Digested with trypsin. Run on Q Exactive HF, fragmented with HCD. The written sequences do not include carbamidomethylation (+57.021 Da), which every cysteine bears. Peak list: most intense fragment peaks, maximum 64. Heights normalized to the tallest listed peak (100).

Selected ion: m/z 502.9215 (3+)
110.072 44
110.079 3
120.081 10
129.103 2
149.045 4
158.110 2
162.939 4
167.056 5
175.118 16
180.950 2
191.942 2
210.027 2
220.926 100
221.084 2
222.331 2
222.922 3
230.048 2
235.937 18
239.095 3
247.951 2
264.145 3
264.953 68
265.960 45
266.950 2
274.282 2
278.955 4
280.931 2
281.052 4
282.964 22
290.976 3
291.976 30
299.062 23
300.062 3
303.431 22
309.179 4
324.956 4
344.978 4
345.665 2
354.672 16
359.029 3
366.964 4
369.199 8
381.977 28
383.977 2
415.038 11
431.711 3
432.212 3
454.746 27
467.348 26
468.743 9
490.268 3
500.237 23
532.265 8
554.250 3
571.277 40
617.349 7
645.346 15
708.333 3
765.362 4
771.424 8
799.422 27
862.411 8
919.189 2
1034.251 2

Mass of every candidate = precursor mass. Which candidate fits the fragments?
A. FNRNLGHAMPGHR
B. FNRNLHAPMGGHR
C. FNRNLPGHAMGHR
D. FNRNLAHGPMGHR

C

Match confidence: 99%
Labelled peaks:
110.072 → H immonium
120.081 → F immonium
175.118 → y1
354.672 → y6(2+)
369.199 → y3
431.711 → y8(2+)
432.212 → y8(2+) iso1
468.743 → b8(2+)
500.237 → y4
532.265 → b4
554.250 → y5-17
571.277 → y5
617.349 → a5
645.346 → b5
708.333 → y6
765.362 → y7
771.424 → a7
799.422 → b7
862.411 → y8